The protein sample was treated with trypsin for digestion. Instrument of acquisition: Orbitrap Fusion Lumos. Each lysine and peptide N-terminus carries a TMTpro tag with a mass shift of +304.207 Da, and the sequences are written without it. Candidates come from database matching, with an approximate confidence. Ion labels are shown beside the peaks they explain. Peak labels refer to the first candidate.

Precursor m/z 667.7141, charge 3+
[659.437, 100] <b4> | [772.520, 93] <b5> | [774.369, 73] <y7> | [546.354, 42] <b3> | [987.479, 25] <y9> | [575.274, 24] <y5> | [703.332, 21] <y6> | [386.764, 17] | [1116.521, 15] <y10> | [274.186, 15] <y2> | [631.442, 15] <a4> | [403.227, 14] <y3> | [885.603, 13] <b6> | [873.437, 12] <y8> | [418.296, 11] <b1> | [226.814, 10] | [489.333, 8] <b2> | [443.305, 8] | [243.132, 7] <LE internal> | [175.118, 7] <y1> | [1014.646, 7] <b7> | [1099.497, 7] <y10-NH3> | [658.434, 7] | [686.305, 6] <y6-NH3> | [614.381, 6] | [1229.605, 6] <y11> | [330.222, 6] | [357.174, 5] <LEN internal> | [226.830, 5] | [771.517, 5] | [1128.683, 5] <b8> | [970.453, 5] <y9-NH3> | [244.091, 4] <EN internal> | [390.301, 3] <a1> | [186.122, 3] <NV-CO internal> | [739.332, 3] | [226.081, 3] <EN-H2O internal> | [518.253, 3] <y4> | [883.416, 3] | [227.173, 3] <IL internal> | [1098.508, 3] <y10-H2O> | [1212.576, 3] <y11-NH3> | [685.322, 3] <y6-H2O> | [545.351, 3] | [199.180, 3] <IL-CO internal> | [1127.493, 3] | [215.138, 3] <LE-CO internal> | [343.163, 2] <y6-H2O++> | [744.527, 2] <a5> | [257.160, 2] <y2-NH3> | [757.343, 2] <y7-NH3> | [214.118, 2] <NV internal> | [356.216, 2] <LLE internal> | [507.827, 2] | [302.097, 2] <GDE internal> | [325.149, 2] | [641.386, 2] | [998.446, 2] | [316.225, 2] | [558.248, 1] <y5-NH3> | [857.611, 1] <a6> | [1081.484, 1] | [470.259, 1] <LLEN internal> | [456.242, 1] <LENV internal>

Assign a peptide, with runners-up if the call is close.
* IAGILLENVAQGDEVR, probability 0.99

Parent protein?
Biotin--synthetase (birA, Q6MJL2), residues 134 to 149.

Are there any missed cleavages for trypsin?
None present.

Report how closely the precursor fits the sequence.
Using the theoretical m/z of 667.7148, one obtains an error of -1.1 ppm.